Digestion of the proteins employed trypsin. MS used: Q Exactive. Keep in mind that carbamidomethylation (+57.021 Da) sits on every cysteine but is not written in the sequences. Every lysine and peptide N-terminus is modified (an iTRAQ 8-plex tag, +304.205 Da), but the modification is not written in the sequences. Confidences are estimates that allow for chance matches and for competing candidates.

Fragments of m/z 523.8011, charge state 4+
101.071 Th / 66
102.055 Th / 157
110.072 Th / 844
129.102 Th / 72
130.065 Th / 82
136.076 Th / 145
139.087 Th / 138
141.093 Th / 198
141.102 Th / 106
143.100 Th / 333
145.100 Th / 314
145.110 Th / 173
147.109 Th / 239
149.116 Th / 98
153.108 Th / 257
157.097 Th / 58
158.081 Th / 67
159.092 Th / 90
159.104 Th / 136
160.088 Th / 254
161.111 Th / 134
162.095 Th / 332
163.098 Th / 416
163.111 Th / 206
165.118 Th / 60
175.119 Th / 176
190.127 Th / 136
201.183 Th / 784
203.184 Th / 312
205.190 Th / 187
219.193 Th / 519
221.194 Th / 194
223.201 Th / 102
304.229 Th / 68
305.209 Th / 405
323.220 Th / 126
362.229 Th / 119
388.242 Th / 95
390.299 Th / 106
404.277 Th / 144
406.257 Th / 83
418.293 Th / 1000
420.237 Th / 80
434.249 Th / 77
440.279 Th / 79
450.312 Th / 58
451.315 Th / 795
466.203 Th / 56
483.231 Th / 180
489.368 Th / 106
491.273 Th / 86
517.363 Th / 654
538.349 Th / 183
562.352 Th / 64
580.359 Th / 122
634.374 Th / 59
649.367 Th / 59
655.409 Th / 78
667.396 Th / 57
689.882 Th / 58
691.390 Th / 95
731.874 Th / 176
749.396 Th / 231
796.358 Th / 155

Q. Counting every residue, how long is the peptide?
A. 13 residues in total.

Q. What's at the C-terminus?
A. The residue is lysine (K).

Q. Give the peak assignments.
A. 451.32 = y1 +K, 538.35 = y2 +S, 667.40 = y3 +E, 731.87 = y10^2, 418.29 = b1 +L, 517.36 = b2 +V, 390.30 = a1, 489.37 = a2, 483.23 = int. PNRD, 102.06 = immonium E, 305.21 = intact tag

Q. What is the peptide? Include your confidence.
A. LVIPNRDPTDESK (99%)

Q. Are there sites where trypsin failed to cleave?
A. It contains 1, located after R6.